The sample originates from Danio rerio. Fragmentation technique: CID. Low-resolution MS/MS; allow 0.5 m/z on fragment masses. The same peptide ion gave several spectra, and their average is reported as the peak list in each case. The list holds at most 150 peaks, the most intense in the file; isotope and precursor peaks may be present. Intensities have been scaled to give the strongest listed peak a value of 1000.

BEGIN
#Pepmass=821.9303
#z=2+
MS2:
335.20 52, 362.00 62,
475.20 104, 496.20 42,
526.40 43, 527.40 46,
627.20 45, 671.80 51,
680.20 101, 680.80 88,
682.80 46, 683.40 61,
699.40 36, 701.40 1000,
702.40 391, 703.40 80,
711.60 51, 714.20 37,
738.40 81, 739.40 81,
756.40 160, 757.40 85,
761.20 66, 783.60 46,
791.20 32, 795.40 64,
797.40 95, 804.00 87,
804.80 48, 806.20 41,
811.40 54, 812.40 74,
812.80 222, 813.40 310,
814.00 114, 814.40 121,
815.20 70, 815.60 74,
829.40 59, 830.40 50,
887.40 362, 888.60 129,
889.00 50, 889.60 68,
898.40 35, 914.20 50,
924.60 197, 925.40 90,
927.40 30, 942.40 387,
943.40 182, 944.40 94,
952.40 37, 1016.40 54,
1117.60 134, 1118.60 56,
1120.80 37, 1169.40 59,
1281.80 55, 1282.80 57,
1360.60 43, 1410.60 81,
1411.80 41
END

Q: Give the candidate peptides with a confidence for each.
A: GIIIETEGEPELQSK
Conf.: 99%

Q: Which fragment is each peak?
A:
475.20	y4
701.40	y6
887.40	y8
1016.40	y9
1117.60	y10
680.20	y12++
526.40	b5
627.20	b6
756.40	b7
942.40	b9
683.40	y6-H2O
812.40	y7-H2O
738.40	b7-H2O
739.40	b7-NH3
795.40	b8-H2O
812.80	precursor-H2O++
702.40	y6 iso1
757.40	b7 iso1
888.60	y8 iso1
943.40	b9 iso1
1118.60	y10 iso1

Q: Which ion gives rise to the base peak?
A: The signal at m/z 701.40 is annotated y6: the last 6 residues (PELQSK), charge 1+.

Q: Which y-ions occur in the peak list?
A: y4, y6, y8, y9, y10 and y12.